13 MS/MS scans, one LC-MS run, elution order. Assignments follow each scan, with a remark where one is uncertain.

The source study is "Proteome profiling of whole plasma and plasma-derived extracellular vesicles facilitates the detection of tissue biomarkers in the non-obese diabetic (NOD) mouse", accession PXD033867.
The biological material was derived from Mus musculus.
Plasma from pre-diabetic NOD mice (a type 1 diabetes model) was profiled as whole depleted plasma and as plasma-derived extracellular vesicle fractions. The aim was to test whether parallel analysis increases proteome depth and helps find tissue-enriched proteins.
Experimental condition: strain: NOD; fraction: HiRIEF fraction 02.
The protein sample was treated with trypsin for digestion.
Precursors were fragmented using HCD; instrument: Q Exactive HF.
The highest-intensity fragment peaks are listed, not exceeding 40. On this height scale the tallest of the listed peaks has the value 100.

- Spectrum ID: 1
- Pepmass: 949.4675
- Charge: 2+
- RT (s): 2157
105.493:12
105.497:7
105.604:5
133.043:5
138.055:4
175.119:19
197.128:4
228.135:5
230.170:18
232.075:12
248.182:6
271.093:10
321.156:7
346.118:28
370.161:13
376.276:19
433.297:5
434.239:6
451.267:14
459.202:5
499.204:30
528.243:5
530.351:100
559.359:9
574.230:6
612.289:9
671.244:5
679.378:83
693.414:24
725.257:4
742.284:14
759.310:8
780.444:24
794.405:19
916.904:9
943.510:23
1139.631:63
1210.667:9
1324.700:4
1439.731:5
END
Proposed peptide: C[Carbamidomethyl]ANLDNAPVYSYPGK[TMT6plex]
Reliability: high
Modified residues: carbamidomethylation on C1 and a TMT 6/10/11-plex tag on K15
Explained intensity: 59%
Cleavages seen: 12 of 14
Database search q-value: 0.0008
Species: Mus musculus
Peaks accounted for:
a1	133.043
PV internal	197.128
NL internal	228.135
intact tag	230.170
b2	232.075
b3	346.118
y1	376.276
y2	433.297
b4	459.202
y3	530.351
b5	574.230
b6-NH3	671.244
y4	693.414
b7-NH3	742.284
b7	759.310
y5	780.444
y6	943.510
y8	1139.631
y9	1210.667
y10	1324.700
y11	1439.731

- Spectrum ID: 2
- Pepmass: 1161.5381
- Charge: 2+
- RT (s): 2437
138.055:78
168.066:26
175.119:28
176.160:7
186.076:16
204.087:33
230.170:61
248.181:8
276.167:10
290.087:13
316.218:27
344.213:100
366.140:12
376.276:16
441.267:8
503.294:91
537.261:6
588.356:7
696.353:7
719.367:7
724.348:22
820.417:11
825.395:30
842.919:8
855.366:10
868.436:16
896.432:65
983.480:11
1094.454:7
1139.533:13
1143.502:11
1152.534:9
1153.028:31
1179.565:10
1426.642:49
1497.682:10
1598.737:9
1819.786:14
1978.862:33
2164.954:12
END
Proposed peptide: [TMT6plex]-NPD[Dehydrated]GETAPWC[Carbamidomethyl]YTTDSQLR
Reliability: medium
Lower-ranked matches: [TMT6plex]-NPDGE[Dehydrated]TAPWC[Carbamidomethyl]YTTDSQLR - very low
The site of the modification is ambiguous.
Species: Mus musculus
Peaks accounted for, taking the likeliest candidate:
y1	175.119
intact tag	230.170
a1	316.218
b1	344.213
b2	441.267
y4	503.294
a5	696.353
y6	719.367
b5	724.348
y7	820.417
b6	825.395
a7	868.436
b7	896.432
y8	983.480
y9	1143.502
p-H2O(2+)	1152.534
p-NH3(2+)	1153.028
b9	1179.565
y11	1426.642
y12	1497.682
y13	1598.737
b14	1819.786
y17	1978.862

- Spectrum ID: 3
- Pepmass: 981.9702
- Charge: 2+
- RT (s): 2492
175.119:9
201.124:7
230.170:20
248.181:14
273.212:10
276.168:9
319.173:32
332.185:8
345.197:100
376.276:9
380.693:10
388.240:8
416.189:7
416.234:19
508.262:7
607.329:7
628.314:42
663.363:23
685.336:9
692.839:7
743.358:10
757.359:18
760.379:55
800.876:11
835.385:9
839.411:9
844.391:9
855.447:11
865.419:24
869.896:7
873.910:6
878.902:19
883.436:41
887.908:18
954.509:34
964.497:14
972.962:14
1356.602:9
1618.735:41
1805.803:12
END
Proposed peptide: [TMT6plex]-DSGRDYVSQFESSSLG
Reliability: fairly high
Modified residues: a TMT 6/10/11-plex tag on the N-terminus
Explained intensity: 48%
Cleavages seen: 7 of 15
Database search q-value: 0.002
Species: Mus musculus
Peaks accounted for:
SL internal	201.124
intact tag	230.170
b1	345.197
SGRD internal	416.189
b10(2+)	692.839
b5-NH3	743.358
b11(2+)	757.359
b5	760.379
b12(2+)	800.876
b13-H2O(2+)	835.385
b13(2+)	844.391
b14-H2O(2+)	878.902
b14(2+)	887.908
p-H2O(2+)	972.962
y15	1618.735

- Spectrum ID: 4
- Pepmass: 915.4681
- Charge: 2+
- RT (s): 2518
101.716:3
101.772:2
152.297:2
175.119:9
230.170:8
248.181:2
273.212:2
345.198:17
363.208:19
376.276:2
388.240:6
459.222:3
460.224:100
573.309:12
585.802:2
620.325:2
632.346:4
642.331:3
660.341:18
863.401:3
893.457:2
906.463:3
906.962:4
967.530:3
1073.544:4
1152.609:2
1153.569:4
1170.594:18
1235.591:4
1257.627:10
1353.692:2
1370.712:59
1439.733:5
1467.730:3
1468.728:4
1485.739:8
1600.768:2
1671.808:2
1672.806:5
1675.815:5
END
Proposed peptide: [TMT6plex]-DN[Deamidated]LSPPLGQC[Carbamidomethyl]LTER
Reliability: high
Modified residues: a TMT 6/10/11-plex tag on the N-terminus, deamidation on N2 and carbamidomethylation on C10
Explained intensity: 81%
Cleavages seen: 8 of 13
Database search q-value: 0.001
Species: Mus musculus
Peaks accounted for:
y1	175.119
intact tag	230.170
b1	345.198
b2	460.224
b3	573.309
y10(2+)	585.802
a4	632.346
b4-H2O	642.331
b4	660.341
y7	863.401
p-H2O(2+)	906.463
p-NH3(2+)	906.962
b7	967.530
y9	1073.544
b9	1152.609
y10-NH3	1153.569
y10	1170.594
y11	1257.627
y12-NH3	1353.692
y12	1370.712
y13-H2O	1467.730
y13-H2O iso1	1468.728
y13	1485.739

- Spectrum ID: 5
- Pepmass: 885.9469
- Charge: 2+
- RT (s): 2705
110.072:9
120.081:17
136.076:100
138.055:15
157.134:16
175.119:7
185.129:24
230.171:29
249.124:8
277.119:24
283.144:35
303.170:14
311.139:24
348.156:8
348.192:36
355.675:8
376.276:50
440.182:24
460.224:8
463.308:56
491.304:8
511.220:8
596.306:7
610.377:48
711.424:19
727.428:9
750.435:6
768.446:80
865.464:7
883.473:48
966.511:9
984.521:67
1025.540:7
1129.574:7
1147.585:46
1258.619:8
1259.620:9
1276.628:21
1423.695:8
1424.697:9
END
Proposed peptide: ALYFEYTDGTFSK[TMT6plex]
Reliability: high
Modified residues: a TMT 6/10/11-plex tag on K13
Explained intensity: 89%
Cleavages seen: 11 of 12
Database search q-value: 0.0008
Species: Mus musculus
Peaks accounted for:
imm. F	120.081
imm. Y	136.076
a2	157.134
b2	185.129
intact tag	230.171
TF internal	249.124
FE internal	277.119
YF-CO internal	283.144
YF internal	311.139
b3	348.192
y1	376.276
YFE internal	440.182
y2	463.308
y3	610.377
y4	711.424
y5-H2O	750.435
y5	768.446
y6-H2O	865.464
y6	883.473
y7-H2O	966.511
y7	984.521
y8-H2O	1129.574
y8	1147.585
y9-H2O	1258.619
y9-H2O iso1	1259.620
y9	1276.628
y10	1423.695
y10 iso1	1424.697

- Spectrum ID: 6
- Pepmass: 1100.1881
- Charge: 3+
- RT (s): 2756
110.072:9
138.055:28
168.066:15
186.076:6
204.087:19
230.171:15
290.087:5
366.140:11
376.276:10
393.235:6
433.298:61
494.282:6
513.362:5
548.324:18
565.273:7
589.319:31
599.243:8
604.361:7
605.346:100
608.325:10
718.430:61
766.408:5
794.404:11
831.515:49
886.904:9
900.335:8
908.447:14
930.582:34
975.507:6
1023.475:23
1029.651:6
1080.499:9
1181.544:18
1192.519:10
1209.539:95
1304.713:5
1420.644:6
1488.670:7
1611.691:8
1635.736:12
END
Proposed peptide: [TMT6plex]-YTNWNDGEPNNTGDGEDC[Carbamidomethyl]VVILGN[Deamidated]GK[TMT6plex] picked at isotope +1
Reliability: fairly high
Modified residues: a TMT 6/10/11-plex tag on the N-terminus, carbamidomethylation on C18, deamidation on N24 and a TMT 6/10/11-plex tag on K26
Explained intensity: 77%
Cleavages seen: 19 of 25
Species: Mus musculus
Peaks accounted for:
intact tag	230.171
y1	376.276
b1	393.235
y2	433.298
b2	494.282
y3	548.324
PNNTGD internal	599.243
y4	605.346
b3	608.325
y5	718.430
a4	766.408
b4	794.404
y6	831.515
b5	908.447
y7	930.582
b6	1023.475
y8	1029.651
b7	1080.499
a8	1181.544
b8-NH3	1192.519
b8	1209.539
y10	1304.713
b10	1420.644
b12	1635.736

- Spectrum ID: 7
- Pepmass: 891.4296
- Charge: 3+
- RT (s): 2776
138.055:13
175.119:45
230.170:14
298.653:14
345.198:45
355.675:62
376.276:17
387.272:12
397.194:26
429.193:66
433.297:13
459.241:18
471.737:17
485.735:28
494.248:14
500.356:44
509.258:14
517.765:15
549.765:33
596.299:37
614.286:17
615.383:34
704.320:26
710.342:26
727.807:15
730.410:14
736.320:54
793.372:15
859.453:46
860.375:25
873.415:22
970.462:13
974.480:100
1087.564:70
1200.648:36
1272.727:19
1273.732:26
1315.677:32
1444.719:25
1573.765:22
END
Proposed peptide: [TMT6plex]-N[Deamidated]NHNM[Oxidation]LQEEDLIDEDDILVR picked at isotope +1
Reliability: fairly high
Modified residues: a TMT 6/10/11-plex tag on the N-terminus, deamidation on N1 and oxidation on M5
Explained intensity: 78%
Cleavages seen: 18 of 19
Species: Mus musculus
Peaks accounted for:
y1	175.119
intact tag	230.170
b3(2+)	298.653
b1	345.198
b4(2+)	355.675
y3	387.272
b5(2+)	429.193
b2	459.241
b6(2+)	485.735
y4	500.356
b7(2+)	549.765
b3	596.299
b8(2+)	614.286
y5	615.383
b4	710.342
b10-NH3(2+)	727.807
y6	730.410
b10(2+)	736.320
y7	859.453
b6	970.462
y8	974.480
y9	1087.564
y10	1200.648
y11	1315.677
y12	1444.719
y13	1573.765

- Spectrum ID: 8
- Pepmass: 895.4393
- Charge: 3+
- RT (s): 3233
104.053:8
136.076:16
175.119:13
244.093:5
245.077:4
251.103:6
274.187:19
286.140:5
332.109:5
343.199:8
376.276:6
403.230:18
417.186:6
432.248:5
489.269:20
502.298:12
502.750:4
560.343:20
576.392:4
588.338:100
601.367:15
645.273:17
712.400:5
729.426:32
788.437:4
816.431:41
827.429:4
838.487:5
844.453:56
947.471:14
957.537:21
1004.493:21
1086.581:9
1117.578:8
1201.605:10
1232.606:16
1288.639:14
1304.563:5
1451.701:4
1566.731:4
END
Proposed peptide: [TMT6plex]-AMGVPMMGLDYSDEIN[Deamidated]QVVEVR picked at isotope +1
Reliability: fairly high
Modified residues: a TMT 6/10/11-plex tag on the N-terminus and deamidation on N16
Explained intensity: 94%
Cleavages seen: 19 of 21
Species: Mus musculus
Peaks accounted for:
imm. M	104.053
imm. Y	136.076
y1	175.119
N[Deamidated]Q internal	244.093
DE internal	245.077
YS internal	251.103
y2	274.187
GLD internal	286.140
SDE internal	332.109
y3	403.230
b2	432.248
b3	489.269
y4	502.298
a4	560.343
b4	588.338
y5	601.367
PMMGLD internal	645.273
y6-NH3	712.400
y6	729.426
a6	788.437
b6	816.431
y7-NH3	827.429
y7	844.453
b7	947.471
y8	957.537
b8	1004.493
y9	1086.581
b9	1117.578
y10	1201.605
b10	1232.606
y11	1288.639
y12	1451.701
y13	1566.731

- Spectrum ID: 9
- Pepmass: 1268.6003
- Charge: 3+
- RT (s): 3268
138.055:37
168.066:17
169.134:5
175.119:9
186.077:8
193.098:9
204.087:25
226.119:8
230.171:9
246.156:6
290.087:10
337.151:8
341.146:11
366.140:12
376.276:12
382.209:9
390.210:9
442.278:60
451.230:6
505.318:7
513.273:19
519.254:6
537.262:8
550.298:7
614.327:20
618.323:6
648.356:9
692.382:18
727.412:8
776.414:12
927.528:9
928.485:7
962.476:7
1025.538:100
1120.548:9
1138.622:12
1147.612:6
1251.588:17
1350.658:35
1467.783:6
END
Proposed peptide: [TMT6plex]-DGFVQGEGTMVPVGQ[Deamidated]SVVYAC[Carbamidomethyl]DEGYSLIGDPVAR picked at isotope +1
Reliability: medium
Peaks accounted for:
y1	175.119
intact tag	230.171
y2	246.156
y4	442.278
y6	614.327
b4	648.356
y7	727.412
b5	776.414
y9	927.528
b7	962.476
b9	1120.548
y11	1147.612
b10	1251.588
b11	1350.658

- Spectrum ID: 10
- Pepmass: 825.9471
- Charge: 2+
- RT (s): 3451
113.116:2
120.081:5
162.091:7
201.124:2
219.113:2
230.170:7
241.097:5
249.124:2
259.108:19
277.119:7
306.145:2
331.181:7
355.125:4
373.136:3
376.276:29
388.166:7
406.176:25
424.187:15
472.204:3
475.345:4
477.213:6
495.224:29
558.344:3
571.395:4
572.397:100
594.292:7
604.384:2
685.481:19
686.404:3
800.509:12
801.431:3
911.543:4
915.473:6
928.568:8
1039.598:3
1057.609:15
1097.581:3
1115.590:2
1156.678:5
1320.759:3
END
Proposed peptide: [TMT6plex]-QSIQDNISLFSLG
Reliability: medium
Peaks accounted for:
imm. F	120.081
intact tag	230.170
b3	558.344
b4	686.404
b5	801.431
b6	915.473
b8-H2O	1097.581
b8	1115.590

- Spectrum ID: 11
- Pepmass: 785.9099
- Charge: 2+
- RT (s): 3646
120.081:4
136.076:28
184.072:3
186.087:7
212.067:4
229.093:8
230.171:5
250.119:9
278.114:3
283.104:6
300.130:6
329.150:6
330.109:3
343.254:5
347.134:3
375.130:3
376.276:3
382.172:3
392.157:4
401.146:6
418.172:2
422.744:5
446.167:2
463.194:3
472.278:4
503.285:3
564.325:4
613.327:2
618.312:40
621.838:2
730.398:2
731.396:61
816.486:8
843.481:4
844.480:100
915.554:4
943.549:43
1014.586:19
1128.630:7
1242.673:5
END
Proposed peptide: [TMT6plex]-LC[Carbamidomethyl]DLLVANNYF
Reliability: high
Modified residues: a TMT 6/10/11-plex tag on the N-terminus and carbamidomethylation on C2
Explained intensity: 86%
Cleavages seen: 9 of 10
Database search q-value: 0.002
Species: Mus musculus
Peaks accounted for:
imm. F	120.081
imm. Y	136.076
AN internal	186.087
NN internal	229.093
intact tag	230.171
NY-CO internal	250.119
NY internal	278.114
ANN internal	300.130
y2	329.150
b1	343.254
NNY internal	392.157
ANNY internal	463.194
b2	503.285
b3	618.312
b4	731.396
a5	816.486
b5	844.480
a6	915.554
b6	943.549
b7	1014.586
b8	1128.630
b9	1242.673

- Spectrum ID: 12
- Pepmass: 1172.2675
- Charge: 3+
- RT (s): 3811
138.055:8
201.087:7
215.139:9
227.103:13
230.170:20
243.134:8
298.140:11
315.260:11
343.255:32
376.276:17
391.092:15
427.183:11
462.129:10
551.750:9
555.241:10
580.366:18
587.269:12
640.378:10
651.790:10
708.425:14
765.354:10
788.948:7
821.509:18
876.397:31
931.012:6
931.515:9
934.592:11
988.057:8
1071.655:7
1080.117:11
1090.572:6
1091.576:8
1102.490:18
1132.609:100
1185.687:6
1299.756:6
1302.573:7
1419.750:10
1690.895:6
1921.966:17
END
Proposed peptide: ELAC[Carbamidomethyl]DDPEAEQVALLAVDYLNNHLLQGFK[TMT6plex]
Reliability: fairly high
Modified residues: carbamidomethylation on C4 and a TMT 6/10/11-plex tag on K29
Explained intensity: 36%
Cleavages seen: 9 of 28
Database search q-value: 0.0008
Species: Mus musculus
Peaks accounted for:
a2	215.139
intact tag	230.170
b2	243.134
PEA internal	298.140
y1	376.276
C[Carbamidomethyl]DD internal	391.092
PEAE internal	427.183
AC[Carbamidomethyl]DD internal	462.129
PEAEQ internal	555.241
y3	580.366
y4	708.425
y5	821.509
y14(2+)	931.012
y14(2+) iso1	931.515
y6	934.592
y7	1071.655
y8	1185.687

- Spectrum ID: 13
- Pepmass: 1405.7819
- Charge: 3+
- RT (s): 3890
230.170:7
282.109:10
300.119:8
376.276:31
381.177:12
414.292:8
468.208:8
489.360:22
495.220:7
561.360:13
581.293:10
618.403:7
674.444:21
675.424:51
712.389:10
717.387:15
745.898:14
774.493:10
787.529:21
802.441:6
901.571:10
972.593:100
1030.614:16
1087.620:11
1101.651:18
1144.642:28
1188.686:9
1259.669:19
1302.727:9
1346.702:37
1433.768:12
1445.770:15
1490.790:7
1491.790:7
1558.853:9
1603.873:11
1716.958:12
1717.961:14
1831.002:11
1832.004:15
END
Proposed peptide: [TMT6plex]-AIFILNEASNMGLLNPDSVSLIILVSDGDPTVGELK[TMT6plex] picked at isotope +2
Reliability: high
Modified residues: a TMT 6/10/11-plex tag on the N-terminus and a TMT 6/10/11-plex tag on K36
Explained intensity: 88%
Cleavages seen: 26 of 35
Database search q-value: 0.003
Species: Mus musculus
Peaks accounted for:
intact tag	230.170
PDS-H2O internal	282.109
PDS internal	300.119
y1	376.276
b2	414.292
y2	489.360
b3	561.360
y3	618.403
b4	674.444
y4	675.424
y5	774.493
b5	787.529
b6	901.571
y7	972.593
b7	1030.614
y8	1087.620
b8	1101.651
y9	1144.642
b9	1188.686
y10	1259.669
b10	1302.727
y11	1346.702
b11	1433.768
y12	1445.770
b12	1490.790
b12 iso1	1491.790
y13	1558.853
b13	1603.873
b14	1716.958
b14 iso1	1717.961
b15	1831.002
b15 iso1	1832.004